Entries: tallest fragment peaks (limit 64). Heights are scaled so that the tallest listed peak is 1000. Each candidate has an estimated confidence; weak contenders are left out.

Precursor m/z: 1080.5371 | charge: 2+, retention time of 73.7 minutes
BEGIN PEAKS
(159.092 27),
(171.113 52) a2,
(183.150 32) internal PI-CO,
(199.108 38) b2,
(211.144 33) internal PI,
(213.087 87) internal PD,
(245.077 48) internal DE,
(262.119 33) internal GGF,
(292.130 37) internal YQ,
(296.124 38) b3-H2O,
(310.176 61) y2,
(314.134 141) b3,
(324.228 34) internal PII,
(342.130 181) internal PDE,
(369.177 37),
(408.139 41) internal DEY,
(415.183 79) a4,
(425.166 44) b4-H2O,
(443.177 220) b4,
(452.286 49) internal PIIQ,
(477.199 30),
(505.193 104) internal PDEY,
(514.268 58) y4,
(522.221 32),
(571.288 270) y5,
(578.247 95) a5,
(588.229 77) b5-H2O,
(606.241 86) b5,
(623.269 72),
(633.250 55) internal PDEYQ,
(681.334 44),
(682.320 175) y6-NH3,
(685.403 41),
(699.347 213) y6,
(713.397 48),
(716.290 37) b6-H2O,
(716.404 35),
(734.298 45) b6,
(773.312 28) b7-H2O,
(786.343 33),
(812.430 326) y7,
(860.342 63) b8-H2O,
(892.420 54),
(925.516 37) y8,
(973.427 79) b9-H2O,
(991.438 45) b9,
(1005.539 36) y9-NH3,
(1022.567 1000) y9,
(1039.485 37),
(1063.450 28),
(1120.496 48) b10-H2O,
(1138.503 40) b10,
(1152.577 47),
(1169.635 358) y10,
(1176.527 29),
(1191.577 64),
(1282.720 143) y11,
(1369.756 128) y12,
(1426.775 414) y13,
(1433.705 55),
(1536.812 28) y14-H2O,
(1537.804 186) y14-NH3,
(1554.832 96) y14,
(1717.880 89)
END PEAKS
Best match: TPDEYQGSLFPIIQGGFYK
Confidence in the match: near certain, 99%
PTMs: none | Chemical formula: C102H146N22O30 | Precursor mass error: +1.0 ppm | Intensity explained: 87% | Bond coverage: 15 of 18 | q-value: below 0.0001 | Precursor neutral mass: 2159.060 Da

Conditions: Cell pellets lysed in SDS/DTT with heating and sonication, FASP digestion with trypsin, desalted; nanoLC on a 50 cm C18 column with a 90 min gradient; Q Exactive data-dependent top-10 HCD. Recorded for this sample: organism: Treponema phagedenis; material: cell pellet. Protein digestion was performed with trypsin. Acquisition instrument: Q Exactive.